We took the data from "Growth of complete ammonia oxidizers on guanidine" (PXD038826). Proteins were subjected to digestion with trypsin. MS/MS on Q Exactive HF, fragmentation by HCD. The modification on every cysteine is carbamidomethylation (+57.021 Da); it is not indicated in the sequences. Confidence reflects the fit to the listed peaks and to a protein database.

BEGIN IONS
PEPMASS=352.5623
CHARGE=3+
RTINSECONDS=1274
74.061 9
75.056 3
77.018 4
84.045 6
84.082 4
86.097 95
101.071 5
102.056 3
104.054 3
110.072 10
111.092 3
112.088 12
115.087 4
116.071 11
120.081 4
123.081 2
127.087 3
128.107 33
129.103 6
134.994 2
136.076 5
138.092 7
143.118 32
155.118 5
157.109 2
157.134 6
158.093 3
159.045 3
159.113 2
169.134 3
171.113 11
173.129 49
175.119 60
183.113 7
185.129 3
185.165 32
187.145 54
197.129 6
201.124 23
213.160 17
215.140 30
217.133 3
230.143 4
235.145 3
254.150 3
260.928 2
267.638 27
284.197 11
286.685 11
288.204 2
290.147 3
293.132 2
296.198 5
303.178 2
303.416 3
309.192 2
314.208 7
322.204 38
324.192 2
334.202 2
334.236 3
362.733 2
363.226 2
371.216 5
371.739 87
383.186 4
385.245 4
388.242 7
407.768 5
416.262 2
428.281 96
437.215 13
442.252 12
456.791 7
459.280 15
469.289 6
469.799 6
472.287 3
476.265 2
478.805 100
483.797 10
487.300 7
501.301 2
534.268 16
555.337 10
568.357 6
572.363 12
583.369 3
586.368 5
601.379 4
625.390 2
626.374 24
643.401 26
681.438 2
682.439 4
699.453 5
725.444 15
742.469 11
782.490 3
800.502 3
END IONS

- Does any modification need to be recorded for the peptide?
  No reportable modification.

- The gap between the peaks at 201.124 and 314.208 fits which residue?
  Gap: 113.084 | Match: leucine or isoleucine (L/I) | Residue mass: 113.084

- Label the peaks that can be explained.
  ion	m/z
y1	175.12
y3	388.24
y4	459.28
y4++	230.14
y5	572.36
y5++	286.69
y6	643.40
y6++	322.20
y7	742.47
y7++	371.74
y8++	428.28
y9++	478.81
b2	201.12
b3	314.21
y1-H2O	157.11
y1-NH3	158.09
y3-NH3	371.22
y4-NH3	442.25
y5-NH3	555.34
y6-NH3	626.37
y7-NH3++	363.23
y9-H2O++	469.80
b2-H2O	183.11
b3-H2O	296.20
a2	173.13
int VA-CO	143.12
int AL-CO	157.13
int VA	171.11
int AL	185.13
int IV-CO	185.17
int TI-CO	187.15
int TI-H2O	197.13
int IV	213.16
int TI	215.14
int IVA	284.20
int TIVA	385.25
immonium T	74.06
immonium L/I	86.10
immonium R-NH3	112.09

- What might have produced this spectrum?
  VTIVALAGRR
Match confidence: very high

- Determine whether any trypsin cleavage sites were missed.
  The enzyme failed to cut after R9, giving a count of 1.